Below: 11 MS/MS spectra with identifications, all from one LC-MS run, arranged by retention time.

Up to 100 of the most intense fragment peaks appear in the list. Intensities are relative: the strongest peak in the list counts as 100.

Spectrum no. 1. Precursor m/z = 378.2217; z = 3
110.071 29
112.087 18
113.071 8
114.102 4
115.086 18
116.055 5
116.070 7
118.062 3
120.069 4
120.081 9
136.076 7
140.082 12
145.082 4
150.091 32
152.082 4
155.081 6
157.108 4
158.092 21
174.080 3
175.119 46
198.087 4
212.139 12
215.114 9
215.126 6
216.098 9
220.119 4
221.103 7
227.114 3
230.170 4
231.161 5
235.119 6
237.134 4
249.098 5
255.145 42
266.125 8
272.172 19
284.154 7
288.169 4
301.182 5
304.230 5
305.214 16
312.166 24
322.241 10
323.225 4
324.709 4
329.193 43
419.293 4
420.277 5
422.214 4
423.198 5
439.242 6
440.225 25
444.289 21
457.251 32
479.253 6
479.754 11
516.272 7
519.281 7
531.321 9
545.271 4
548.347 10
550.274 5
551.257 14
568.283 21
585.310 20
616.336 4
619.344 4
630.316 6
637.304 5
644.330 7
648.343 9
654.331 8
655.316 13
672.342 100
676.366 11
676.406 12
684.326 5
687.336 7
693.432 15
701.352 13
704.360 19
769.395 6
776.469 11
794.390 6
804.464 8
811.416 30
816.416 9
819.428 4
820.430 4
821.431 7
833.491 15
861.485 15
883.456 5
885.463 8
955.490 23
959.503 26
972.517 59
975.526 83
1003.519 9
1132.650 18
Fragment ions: immonium R-NH3 at 112.087, y1-H2O at 157.108, y1-NH3 at 158.092, y1 at 175.119, b1 2+ at 231.161, y2-NH3 at 255.145, y2 at 272.172, tag ion at 305.214, y3-NH3 at 312.166, y3 at 329.193, y4-H2O at 439.242, y4-NH3 at 440.225, y4 at 457.251, b2-NH3 at 531.321, b2 at 548.347, y5-NH3 at 568.283, y5 at 585.310, y6-H2O at 654.331, y6-NH3 at 655.316, y6 at 672.342, b3 at 676.406, a4 at 776.469, b4 at 804.464, a5 at 833.491, b5 at 861.485, parent at 1132.650
Match: [TMTpro]-RSQQGPR
Certainty: very strong
Alternatives: none close
Backbone bonds with an ion: 6 of 6

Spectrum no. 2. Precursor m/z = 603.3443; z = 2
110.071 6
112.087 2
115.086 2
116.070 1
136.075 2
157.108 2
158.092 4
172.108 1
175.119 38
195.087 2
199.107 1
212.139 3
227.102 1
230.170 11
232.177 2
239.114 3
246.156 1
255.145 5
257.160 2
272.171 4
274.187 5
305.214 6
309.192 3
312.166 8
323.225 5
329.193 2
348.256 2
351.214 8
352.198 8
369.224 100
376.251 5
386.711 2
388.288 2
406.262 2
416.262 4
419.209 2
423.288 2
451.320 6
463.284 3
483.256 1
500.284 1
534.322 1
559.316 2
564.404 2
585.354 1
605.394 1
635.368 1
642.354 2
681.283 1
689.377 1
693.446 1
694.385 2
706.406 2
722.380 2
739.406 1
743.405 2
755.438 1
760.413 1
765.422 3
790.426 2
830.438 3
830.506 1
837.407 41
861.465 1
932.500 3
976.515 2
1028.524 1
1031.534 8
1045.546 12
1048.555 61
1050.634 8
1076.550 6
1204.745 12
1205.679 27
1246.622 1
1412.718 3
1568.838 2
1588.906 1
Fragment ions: immonium R-NH3 at 112.087, y1-H2O at 157.108, y1-NH3 at 158.092, y1 at 175.119, y2-NH3 at 257.160, y2 at 274.187, tag ion at 305.214, a1 at 348.256, b1 at 376.251, b2 at 463.284, y4-NH3 at 483.256, y4 at 500.284, b3 at 534.322, b4 at 635.368, b5 at 706.406, y7 at 743.405, y8 at 830.438, b7 at 932.500, parent at 1205.679
Match: [TMTpro]-ASATAPEVR
Certainty: strong
Alternatives: none close
Backbone bonds with an ion: 7 of 8

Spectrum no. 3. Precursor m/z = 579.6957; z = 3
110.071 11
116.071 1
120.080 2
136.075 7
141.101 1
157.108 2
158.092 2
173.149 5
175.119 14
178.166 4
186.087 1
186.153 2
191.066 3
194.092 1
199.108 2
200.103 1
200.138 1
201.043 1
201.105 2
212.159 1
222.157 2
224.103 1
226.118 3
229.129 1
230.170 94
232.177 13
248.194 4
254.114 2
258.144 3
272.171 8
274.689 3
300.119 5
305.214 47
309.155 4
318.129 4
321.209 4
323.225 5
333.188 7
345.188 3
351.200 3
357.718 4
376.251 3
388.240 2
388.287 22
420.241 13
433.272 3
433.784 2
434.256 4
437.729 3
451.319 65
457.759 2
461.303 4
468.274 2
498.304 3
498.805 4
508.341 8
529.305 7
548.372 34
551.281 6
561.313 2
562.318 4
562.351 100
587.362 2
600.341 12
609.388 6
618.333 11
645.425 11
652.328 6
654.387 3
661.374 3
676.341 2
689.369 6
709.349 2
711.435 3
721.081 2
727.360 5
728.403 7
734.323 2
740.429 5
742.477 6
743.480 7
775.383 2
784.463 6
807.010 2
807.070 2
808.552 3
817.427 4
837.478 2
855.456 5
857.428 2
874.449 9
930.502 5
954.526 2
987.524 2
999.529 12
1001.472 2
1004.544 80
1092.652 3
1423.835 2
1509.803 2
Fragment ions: y2 2+ at 274.689, tag ion at 305.214, b2 2+ at 433.784, b1 at 434.256, y1 at 451.319, b3 2+ at 498.304, b3 2+ M+1 at 498.805, y2 at 548.372, y3 at 645.425, y4 at 742.477, b4 at 1092.652
Match: [TMTpro]-EK[TMTpro]EPPPK[TMTpro]
Certainty: very strong
Alternatives: none close
Backbone bonds with an ion: 6 of 6

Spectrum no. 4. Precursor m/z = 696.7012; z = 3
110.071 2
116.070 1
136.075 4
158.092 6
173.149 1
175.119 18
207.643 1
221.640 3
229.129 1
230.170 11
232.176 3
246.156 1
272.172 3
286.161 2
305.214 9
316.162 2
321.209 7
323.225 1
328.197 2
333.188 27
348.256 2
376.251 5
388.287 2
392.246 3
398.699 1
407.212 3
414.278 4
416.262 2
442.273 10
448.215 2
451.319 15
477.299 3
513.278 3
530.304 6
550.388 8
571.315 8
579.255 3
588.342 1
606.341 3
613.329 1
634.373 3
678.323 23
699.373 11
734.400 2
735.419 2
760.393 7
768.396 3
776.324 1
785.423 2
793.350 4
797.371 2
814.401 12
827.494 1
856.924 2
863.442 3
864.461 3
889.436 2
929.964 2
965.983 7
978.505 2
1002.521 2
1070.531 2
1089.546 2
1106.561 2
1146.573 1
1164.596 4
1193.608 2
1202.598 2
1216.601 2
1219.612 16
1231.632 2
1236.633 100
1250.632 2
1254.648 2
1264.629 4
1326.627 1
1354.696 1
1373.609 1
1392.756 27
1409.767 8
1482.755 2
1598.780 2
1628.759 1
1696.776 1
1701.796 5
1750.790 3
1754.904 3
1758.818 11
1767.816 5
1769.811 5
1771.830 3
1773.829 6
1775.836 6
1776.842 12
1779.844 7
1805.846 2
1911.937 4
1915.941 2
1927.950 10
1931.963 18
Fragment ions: y1-NH3 at 158.092, y1 at 175.119, y2-NH3 at 229.129, y2 at 246.156, tag ion at 305.214, y3-NH3 at 316.162, y3 at 333.188, a1 at 348.256, b1 at 376.251, y4 at 448.215, b2 at 477.299, y5 at 579.255, b3 at 606.341, y8 2+ at 613.329, y6 at 678.323, b4 at 734.400, y7-NH3 at 776.324, y7 at 793.350, y12 2+ at 856.924, b5 at 863.442, y9 at 1354.696, b7-H2O at 1392.756, y10 at 1482.755
Match: [TMTpro]-ATEQEK[TMTpro]DVMDSAR
Certainty: very strong
Alternatives: none close
Backbone bonds with an ion: 12 of 12
Apparently also in the isolation window: [TMTpro]-SLETENAGLR, charge 2, m/z 697.38; its peaks: y4 at 416.262, y5 at 530.304, b3 at 634.373, b4 at 735.419, y7 at 760.393, b5 at 864.461, y8 at 889.436, b6 at 978.505, y9 at 1002.521, b8 at 1106.561

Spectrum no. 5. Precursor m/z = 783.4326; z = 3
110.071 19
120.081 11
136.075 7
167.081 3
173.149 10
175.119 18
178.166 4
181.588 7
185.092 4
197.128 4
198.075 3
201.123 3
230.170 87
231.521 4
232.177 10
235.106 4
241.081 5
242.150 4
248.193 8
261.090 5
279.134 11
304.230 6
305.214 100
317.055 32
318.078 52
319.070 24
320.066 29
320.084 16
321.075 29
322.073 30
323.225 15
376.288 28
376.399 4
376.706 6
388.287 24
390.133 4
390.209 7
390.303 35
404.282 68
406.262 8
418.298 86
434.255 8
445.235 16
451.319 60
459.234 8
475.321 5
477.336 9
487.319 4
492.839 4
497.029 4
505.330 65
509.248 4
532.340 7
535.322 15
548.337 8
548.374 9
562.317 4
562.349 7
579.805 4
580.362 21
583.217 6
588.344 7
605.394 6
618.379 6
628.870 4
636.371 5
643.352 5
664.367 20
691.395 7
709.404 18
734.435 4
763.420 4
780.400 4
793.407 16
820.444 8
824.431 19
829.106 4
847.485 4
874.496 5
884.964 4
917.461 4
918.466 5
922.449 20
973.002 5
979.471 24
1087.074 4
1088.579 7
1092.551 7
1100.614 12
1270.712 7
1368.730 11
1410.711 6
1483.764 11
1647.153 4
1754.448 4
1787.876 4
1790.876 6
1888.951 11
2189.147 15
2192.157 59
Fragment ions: tag ion at 305.214, a1 at 376.288, int(MEE) at 390.133, b1 at 404.282, y1 at 451.319, b2 at 535.322, y2-H2O at 562.349, y2 at 580.362, y5 2+ at 628.870, a3 at 636.371, b3 at 664.367, y3-H2O at 691.395, y3 at 709.404, b4 at 793.407, b9 2+ at 820.444, y4 at 824.431, b10 2+ at 884.964, b5 at 922.449, y11 2+ at 973.002, b6 at 979.471, b7 at 1092.551
Match: [TMTpro]-VMEEEGLK[TMTpro]DEEK[TMTpro]
Certainty: very strong
Alternatives: none close
Backbone bonds with an ion: 11 of 11

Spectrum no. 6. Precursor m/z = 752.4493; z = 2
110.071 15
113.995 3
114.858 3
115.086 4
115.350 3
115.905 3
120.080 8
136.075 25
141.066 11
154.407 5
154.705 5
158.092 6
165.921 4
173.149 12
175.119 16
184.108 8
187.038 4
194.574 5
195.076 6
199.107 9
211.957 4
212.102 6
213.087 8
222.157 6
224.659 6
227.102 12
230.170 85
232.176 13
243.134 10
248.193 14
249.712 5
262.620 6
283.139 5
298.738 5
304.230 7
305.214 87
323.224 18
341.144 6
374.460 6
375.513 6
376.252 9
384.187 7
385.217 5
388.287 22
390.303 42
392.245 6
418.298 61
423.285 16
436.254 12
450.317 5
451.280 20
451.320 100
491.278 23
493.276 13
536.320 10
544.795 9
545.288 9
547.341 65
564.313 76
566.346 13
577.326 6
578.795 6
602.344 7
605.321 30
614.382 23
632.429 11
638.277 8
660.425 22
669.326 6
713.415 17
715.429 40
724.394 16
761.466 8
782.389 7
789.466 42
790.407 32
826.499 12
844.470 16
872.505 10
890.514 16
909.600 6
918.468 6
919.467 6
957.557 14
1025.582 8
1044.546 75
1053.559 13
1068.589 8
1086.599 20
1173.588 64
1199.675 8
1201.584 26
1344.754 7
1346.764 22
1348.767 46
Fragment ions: immonium Y at 136.075, tag ion at 305.214, a1 at 390.303, b1 at 418.298, y1 at 451.320, b2 at 547.341, y2 at 614.382, a3 at 632.429, b3 at 660.425, y3 at 715.429, a4 at 761.466, b4 at 789.466, y4 at 844.470, b5-H2O at 872.505, b5 at 890.514, y5 at 957.557, y6-H2O at 1068.589, y6 at 1086.599
Match: [TMTpro]-IELETYK[TMTpro]
Certainty: very strong
Alternatives: none close
Backbone bonds with an ion: 6 of 6

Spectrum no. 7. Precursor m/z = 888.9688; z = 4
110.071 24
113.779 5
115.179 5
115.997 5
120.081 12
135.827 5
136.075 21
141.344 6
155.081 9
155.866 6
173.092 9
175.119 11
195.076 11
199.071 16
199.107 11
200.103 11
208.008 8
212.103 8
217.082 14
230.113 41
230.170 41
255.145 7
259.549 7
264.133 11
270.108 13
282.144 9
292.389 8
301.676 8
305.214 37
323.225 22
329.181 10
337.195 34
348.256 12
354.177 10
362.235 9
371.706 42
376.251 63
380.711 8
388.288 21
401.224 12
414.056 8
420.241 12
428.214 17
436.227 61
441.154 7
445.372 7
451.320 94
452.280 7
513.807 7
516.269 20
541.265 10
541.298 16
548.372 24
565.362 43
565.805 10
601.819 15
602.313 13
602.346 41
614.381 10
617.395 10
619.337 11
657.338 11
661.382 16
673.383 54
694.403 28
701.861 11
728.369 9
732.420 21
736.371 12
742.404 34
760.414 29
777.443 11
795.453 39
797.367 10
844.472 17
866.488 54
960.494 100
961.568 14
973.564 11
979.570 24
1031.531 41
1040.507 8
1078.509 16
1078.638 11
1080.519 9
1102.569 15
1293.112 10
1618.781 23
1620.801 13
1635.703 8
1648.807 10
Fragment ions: int(AT-H2O) at 155.081, int(AT) at 173.092, int(SE-H2O) at 199.071, int(PT) at 199.107, int(QA) at 200.103, int(TQ-H2O) at 212.103, int(SE) at 217.082, int(TQ) at 230.113, tag ion at 305.214, int(QLS) at 329.181, a1 at 348.256, b1 at 376.251, int(PTTQ) at 428.214, y1 at 451.320, int(PTTQL) at 541.298, y2 at 565.362, b3 at 602.346, b4 at 673.383, y3 at 694.403, a5 at 732.420, b5-H2O at 742.404, b5 at 760.414, y4-H2O at 777.443, y4 at 795.453, y5 at 866.488, b7 at 960.494, y6-H2O at 961.568, y6 at 979.570, b8 at 1031.531, y7 at 1078.638, b9 at 1102.569
Match: [TMTpro]-APEASEAAATQASPTTQLSETQVLATENK[TMTpro]
Certainty: very strong
Alternatives: none close
Backbone bonds with an ion: 14 of 28

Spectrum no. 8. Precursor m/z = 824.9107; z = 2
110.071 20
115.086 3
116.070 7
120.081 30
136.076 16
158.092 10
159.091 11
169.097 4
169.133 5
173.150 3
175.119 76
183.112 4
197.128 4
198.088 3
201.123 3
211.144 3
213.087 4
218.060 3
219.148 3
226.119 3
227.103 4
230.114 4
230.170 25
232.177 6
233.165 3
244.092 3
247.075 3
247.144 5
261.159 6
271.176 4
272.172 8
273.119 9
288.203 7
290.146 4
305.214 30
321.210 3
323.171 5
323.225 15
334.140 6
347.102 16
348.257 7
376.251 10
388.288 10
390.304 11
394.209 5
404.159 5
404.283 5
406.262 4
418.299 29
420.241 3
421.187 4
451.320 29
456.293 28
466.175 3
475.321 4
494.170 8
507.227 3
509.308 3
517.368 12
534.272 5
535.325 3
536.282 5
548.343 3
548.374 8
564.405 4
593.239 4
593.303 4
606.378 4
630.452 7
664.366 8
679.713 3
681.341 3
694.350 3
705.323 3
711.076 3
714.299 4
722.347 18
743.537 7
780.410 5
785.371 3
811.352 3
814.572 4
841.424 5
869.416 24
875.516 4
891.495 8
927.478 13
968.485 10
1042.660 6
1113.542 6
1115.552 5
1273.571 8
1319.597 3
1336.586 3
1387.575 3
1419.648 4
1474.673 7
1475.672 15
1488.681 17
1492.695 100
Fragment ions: immonium F at 120.081, y1-NH3 at 158.092, y1 at 175.119, y2-NH3 at 273.119, y2 at 290.146, tag ion at 305.214, int(GEF) at 334.140, int(C[Carbamidomethyl]GE) at 347.102, a1 at 348.257, b1 at 376.251, y3-NH3 at 404.159, y3 at 421.187, int(C[Carbamidomethyl]GEF) at 494.170, int(FLMD) at 507.227, y4 at 534.272, b2 at 536.282, b3 at 593.303, y5 at 681.341, a4 at 694.350, b4 at 722.347, y6 at 780.410, a5 at 841.424, b5 at 869.416, y7 at 927.478, b6 at 968.485, y9 at 1113.542, b7 at 1115.552, y10 at 1273.571
Match: [TMTpro]-AC[Carbamidomethyl]GEFVFLMDR
Certainty: very strong
Alternatives: none close
Backbone bonds with an ion: 10 of 10

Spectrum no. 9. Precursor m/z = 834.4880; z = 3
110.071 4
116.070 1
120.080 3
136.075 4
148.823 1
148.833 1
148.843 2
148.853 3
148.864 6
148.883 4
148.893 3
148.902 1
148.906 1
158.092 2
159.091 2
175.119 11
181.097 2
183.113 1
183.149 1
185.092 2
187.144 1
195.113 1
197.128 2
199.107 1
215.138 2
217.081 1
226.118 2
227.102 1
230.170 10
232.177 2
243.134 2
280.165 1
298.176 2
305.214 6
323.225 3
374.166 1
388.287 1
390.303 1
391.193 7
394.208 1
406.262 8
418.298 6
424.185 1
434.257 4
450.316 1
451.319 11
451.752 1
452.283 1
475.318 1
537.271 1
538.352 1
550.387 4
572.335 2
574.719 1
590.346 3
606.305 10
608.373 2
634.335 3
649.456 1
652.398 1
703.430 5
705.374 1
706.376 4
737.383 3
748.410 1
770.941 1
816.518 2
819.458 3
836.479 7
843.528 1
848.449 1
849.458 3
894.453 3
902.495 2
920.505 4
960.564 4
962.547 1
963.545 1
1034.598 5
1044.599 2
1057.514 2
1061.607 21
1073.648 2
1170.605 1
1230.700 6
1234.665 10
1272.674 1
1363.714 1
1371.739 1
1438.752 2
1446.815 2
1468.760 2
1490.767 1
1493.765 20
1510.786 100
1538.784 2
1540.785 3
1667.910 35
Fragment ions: int(PSL-H2O) at 280.165, int(PSL) at 298.176, tag ion at 305.214, b1 at 406.262, y1 at 451.319, a2 at 475.318, y2 at 538.352, b3-H2O at 572.335, b3 at 590.346, y3 at 652.398, b4 at 703.430, b5 at 816.518, y5-NH3 at 819.458, y5 at 836.479, b7 at 960.564, b8 at 1073.648, y9 at 1230.700
Match: [TMTpro]-TPSLISGIPTPPSLPSNSK[TMTpro]
Certainty: very strong
Alternatives: none close
Backbone bonds with an ion: 11 of 18

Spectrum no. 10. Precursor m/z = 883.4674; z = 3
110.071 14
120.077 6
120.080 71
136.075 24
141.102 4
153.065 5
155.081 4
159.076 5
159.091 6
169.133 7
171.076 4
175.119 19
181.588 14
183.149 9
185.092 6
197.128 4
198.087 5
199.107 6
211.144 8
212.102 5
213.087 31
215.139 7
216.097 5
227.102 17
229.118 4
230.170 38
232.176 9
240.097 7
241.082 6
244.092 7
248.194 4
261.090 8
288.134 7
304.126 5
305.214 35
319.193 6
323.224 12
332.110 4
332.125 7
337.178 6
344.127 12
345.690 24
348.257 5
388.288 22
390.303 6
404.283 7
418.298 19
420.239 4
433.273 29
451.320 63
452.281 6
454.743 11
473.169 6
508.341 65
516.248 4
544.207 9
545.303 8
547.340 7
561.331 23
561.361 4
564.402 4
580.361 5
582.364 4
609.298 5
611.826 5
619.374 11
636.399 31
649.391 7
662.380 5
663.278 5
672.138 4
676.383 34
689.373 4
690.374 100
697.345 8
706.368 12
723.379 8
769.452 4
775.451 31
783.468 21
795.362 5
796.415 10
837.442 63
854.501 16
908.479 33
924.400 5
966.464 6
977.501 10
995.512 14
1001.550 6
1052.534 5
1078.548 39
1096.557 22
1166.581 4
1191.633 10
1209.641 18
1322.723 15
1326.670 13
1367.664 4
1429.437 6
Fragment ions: immonium F at 120.080, int(AS) at 159.076, int(LP-CO) at 183.149, int(PD-CO) at 185.092, int(TL-H2O) at 197.128, int(LP) at 211.144, int(PD) at 213.087, int(TL) at 215.139, int(ME) at 261.090, tag ion at 305.214, int(MEA) at 332.125, int(PDM) at 344.127, b1 at 433.273, y1 at 451.320, int(PDME) at 473.169, y2 at 508.341, int(PDMEA) at 544.207, b2 at 561.331, y3-NH3 at 619.374, y3 at 636.399, a3 at 662.380, b3 at 690.374, y4 at 783.468, b4 at 837.442, y5 at 854.501, b5 at 908.479, b6-H2O at 977.501, b6 at 995.512, b7-H2O at 1078.548, b7 at 1096.557, b8-H2O at 1191.633, b8 at 1209.641, b9 at 1322.723, y9 at 1326.670
Match: [TMTpro]-QQEFASTLLPDMEAFQGK[TMTpro]
Certainty: very strong
Alternatives: none close
Backbone bonds with an ion: 14 of 17

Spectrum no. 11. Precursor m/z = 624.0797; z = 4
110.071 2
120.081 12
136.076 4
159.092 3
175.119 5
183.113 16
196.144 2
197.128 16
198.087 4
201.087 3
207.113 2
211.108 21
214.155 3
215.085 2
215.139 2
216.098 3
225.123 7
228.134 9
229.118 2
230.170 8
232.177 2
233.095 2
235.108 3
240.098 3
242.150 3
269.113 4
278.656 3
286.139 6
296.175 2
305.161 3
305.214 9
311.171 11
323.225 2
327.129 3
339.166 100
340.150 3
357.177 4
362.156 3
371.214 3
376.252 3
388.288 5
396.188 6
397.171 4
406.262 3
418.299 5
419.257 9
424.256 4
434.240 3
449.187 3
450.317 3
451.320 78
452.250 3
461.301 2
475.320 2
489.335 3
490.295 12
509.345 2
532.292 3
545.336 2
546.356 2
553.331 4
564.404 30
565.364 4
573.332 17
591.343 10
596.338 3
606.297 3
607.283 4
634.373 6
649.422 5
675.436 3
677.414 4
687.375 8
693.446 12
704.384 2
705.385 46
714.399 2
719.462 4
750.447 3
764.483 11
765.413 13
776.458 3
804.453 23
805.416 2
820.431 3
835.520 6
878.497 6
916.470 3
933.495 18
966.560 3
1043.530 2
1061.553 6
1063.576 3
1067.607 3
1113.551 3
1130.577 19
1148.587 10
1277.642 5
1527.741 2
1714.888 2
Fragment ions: immonium F at 120.081, int(TN-H2O) at 198.087, int(AE) at 201.087, int(SF-CO) at 207.113, int(VE-H2O) at 211.108, int(MT-H2O) at 215.085, int(TN) at 216.098, int(VE) at 229.118, int(MT) at 233.095, int(SF) at 235.108, tag ion at 305.214, int(VEQ-H2O) at 339.166, int(VEQ) at 357.177, b1 at 419.257, y1 at 451.320, b2 at 490.295, y2 at 564.404, b3-H2O at 573.332, b3 at 591.343, y3-H2O at 675.436, b4-H2O at 687.375, y3 at 693.446, b4 at 705.385, y4 at 764.483, a5 at 776.458, b5 at 804.453, y5 at 835.520, b6-NH3 at 916.470, b6 at 933.495, y6 at 966.560, b7 at 1061.553, y7 at 1067.607, b8-H2O at 1130.577, b8 at 1148.587, b9-H2O at 1277.642, b11 at 1527.741
Match: [TMTpro]-NATNVEQSFMTMAAEIK[TMTpro]
Certainty: very strong
Alternatives: none close
Backbone bonds with an ion: 15 of 16

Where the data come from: The material is from Mus musculus. The study asks whether the phosphatases Phlpp1 and Phlpp2 regulate endochondral ossification and how their loss changes chondrocyte signaling. Chondrocytes from wild type, Phlpp1-/-, Phlpp2-/- and Phlpp1/2 double knockout mice were profiled by TMTpro-multiplexed total and phospho-proteomics, alongside transcriptomics. Cell lysis in SDS/TEAB, S-trap trypsin digestion, TMTpro labelling, basic pH fractionation into 12 concatenated fractions; part analysed as total proteome, rest Fe-NTA phosphopeptide enriched; nanoLC C18 120 min gradient, Orbitrap Eclipse DDA. Recorded for this sample: material: chondrocytes; extract: total protein (unenriched); fraction: 05. The protease used was trypsin.